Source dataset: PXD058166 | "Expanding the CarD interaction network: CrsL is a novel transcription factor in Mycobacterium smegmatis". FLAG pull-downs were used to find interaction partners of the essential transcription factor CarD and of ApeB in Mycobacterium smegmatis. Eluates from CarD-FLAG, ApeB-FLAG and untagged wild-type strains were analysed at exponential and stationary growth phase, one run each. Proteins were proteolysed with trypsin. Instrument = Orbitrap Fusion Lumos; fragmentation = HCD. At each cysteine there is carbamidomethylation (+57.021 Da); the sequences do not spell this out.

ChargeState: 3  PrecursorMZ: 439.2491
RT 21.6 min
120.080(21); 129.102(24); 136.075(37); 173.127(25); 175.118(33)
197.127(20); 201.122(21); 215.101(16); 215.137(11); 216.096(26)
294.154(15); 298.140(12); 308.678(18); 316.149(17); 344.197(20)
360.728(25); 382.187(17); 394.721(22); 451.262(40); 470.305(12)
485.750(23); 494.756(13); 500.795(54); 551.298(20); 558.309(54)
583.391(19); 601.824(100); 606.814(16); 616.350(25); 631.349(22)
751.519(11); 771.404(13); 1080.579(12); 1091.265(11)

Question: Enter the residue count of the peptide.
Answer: Length: 12 residues.

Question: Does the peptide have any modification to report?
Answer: No.

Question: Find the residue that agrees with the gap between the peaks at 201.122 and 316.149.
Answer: The observed gap, 115.027, agrees with the residue mass of aspartate (D), 115.027.

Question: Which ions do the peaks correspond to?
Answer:
175.12,y1
616.35,y5
308.68,y5^2+
344.20,y6^2+
394.72,y7^2+
451.26,y8^2+
500.80,y9^2+
558.31,y10^2+
601.82,y11^2+
201.12,b2
316.15,b3
771.40,y7-NH3
298.14,b3-H2O
173.13,a2
197.13,int(LT-H2O)
215.10,int(DV)
215.14,int(LT)

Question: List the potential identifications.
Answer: LSDVLTAPSTRR, almost certain, 99%

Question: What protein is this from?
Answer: DNA translocase FtsK (MSMEG_2690, A0QVT6), residues 535 to 546; the same sequence is also encoded elsewhere (other genes: 1).

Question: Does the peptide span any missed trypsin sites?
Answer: Missed cleavages: 1; C-terminal to R11.

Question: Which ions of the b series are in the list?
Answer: b2 and b3.